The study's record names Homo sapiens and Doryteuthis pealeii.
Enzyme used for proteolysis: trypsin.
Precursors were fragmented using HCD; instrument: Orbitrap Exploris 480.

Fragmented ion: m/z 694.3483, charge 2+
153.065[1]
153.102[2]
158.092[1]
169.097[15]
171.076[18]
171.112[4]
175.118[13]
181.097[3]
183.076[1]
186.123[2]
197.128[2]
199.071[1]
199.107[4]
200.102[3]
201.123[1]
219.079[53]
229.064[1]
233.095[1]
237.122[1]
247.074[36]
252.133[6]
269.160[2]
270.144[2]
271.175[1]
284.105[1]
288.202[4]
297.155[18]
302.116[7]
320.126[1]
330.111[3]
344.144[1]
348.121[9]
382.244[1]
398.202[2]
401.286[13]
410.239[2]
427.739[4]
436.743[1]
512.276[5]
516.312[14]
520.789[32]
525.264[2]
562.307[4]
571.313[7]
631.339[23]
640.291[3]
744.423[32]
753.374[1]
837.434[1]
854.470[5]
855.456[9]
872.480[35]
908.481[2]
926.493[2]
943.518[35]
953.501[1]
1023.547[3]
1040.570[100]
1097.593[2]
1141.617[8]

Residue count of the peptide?
Its length is 12 residues.

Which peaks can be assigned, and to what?
158.09 = y1-17 | 169.10 = int PA | 171.11 = int TP-28 | 175.12 = y1 | 181.10 = int TP-18 | 199.11 = int TP | 200.10 = int AQ | 219.08 = a2 | 229.06 = b2-18 | 233.10 = int MT | 247.07 = b2 | 252.13 = int TPA-18 | 270.14 = int TPA | 271.18 = y2-17 | 288.20 = y2 | 297.16 = int PAQ | 320.13 = a3 | 330.11 = b3-18 | 344.14 = int IDD | 348.12 = b3 | 398.20 = int TPAQ | 401.29 = y3 | 410.24 = int PAQI | 427.74 = y7-18^2 | 436.74 = y7^2 | 512.28 = y9-17^2 | 516.31 = y4 | 520.79 = y9^2 | 525.26 = int PAQID | 562.31 = y10-18^2 | 571.31 = y10^2 | 631.34 = y5 | 640.29 = int PAQIDD | 744.42 = y6 | 854.47 = y7-18 | 855.46 = y7-17 | 872.48 = y7 | 926.49 = y8-17 | 943.52 = y8 | 1023.55 = y9-17 | 1040.57 = y9 | 1141.62 = y10

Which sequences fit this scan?
DMTPAQIDDILR
Reliability: 99%
Lower-ranked matches: none close

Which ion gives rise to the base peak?
The peak at m/z 1040.570 is the ion y9, which here means the last 9 residues (PAQIDDILR), charge 1+.

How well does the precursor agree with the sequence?
Theoretical m/z = 694.3479, thus error = +0.5 ppm.